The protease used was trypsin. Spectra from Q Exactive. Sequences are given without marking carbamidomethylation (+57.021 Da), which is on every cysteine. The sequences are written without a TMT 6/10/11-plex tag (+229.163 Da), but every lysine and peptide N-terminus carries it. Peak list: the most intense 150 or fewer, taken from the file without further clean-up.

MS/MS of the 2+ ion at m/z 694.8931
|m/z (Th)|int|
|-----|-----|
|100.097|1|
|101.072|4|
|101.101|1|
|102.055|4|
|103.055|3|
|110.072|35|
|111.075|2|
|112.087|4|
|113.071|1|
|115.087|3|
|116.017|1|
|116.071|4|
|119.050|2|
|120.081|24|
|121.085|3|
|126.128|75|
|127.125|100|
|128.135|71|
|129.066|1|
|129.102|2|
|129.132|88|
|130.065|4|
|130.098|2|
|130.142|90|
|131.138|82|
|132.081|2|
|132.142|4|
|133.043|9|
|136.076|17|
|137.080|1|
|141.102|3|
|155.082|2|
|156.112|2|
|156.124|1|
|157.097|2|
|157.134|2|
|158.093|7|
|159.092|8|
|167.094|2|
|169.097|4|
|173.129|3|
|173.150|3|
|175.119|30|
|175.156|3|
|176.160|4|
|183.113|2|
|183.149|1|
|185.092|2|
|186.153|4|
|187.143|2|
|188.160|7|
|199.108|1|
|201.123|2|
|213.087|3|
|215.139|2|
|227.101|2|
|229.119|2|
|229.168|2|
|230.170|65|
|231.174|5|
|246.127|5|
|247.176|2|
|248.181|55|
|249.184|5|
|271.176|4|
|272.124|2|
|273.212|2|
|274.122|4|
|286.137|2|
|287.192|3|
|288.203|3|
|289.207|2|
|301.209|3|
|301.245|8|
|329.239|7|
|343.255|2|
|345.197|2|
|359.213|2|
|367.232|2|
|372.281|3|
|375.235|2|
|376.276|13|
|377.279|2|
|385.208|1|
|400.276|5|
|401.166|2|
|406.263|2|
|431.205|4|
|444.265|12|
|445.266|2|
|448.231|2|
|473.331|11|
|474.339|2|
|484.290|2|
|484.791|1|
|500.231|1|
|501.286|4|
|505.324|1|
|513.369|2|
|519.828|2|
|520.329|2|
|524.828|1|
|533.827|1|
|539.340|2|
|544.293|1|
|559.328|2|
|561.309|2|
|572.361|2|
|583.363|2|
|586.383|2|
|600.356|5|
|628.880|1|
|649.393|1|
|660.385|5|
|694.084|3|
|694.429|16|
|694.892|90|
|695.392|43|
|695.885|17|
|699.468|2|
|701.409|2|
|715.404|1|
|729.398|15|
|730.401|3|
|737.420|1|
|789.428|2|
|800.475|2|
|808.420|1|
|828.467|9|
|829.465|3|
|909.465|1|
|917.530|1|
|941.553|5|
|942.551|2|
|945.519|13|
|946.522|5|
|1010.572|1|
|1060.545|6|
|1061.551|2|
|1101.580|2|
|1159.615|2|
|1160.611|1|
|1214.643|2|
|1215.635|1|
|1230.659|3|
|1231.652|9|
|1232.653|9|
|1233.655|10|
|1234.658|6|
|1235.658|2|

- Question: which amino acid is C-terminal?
  Arginine, symbol R.

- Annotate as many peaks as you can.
  - 175.119: y1
- 288.203: y2
- 448.231: y3
- 660.385: y5
- 789.428: y6
- 945.519: y8
- 1060.545: y9
- 329.239: b1
- 444.265: b2
- 501.286: b3
- 600.356: b4
- 729.398: b5
- 828.467: b6
- 941.553: b7
- 1101.580: b8
- 158.093: y1-NH3
- 271.176: y2-NH3
- 431.205: y3-NH3
- 544.293: y4-NH3
- 301.245: a1
- 572.361: a4
- 800.475: a6
- 694.892: precursor++
- 272.124: internal DGV
- 286.137: internal GVE
- 385.208: internal GVEV
- 401.166: internal DGVE
- 102.055: imm. E
- 112.087: imm. R-NH3
- 133.043: imm. C(cam)
- 230.170: cleaved tag
- 126.128: reporter ion
- 127.125: reporter ion
- 128.135: reporter ion
- 129.132: reporter ion
- 130.142: reporter ion
- 131.138: reporter ion
- 132.142: reporter ion M+1
- 231.174: cleaved tag M+1
- 445.266: b2 M+1
- 695.392: precursor++ M+1
- 730.401: b5 M+1
- 829.465: b6 M+1
- 942.551: b7 M+1
- 946.522: y8 M+1
- 1061.551: y9 M+1

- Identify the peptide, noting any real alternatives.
  VDGVEVLCLR
P(correct): 99%

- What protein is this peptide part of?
  Sex hormone-binding globulin (SHBG, F6PWN7), residues 168 to 177.

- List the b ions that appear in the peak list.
  b1, b2, b3, b4, b5, b6, b7 and b8.